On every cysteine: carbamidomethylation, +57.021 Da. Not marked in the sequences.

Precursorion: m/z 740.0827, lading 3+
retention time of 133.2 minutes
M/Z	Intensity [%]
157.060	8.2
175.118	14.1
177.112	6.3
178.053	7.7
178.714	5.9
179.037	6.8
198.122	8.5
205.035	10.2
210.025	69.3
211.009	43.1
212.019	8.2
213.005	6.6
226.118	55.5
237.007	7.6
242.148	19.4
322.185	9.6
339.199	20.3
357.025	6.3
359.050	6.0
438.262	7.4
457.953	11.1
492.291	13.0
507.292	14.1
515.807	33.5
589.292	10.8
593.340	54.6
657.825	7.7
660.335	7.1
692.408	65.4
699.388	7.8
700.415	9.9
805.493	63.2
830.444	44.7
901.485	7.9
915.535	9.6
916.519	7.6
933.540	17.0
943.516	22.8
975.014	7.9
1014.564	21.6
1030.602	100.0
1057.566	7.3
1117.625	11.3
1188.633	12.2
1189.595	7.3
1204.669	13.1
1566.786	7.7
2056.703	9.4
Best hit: GALLKTDMLASSPQLVTAVFR [high, 99%]
Theoretical neutral mass: 2217.2191 Da | Error: +3.2 ppm | Bond coverage: 13 of 20 | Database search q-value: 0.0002 | Order taken from the database: G1-L3, L4-M8, A18-V19
Assigned peaks: 175.118 = y1; 198.122 = PQ-CO internal; 226.118 = PQ internal; 242.148 = b3; 322.185 = y2; 492.291 = y4; 507.292 = y9-NH3^2+; 515.807 = y9^2+; 593.340 = y5; 692.408 = y6; 805.493 = y7; 830.444 = b8; 915.535 = y8-H2O; 916.519 = y8-NH3; 933.540 = y8; 943.516 = b9; 1014.564 = b10; 1030.602 = y9; 1117.625 = y10; 1188.633 = b12; 1204.669 = y11

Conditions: Species listed for the study: Leishmania tarentolae and Trypanosoma cruzi cruzi. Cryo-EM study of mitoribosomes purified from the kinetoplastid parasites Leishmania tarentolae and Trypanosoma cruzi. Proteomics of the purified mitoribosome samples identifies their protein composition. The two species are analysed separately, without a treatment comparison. Enzymatic digestion was performed using trypsin. The data come from Q Exactive.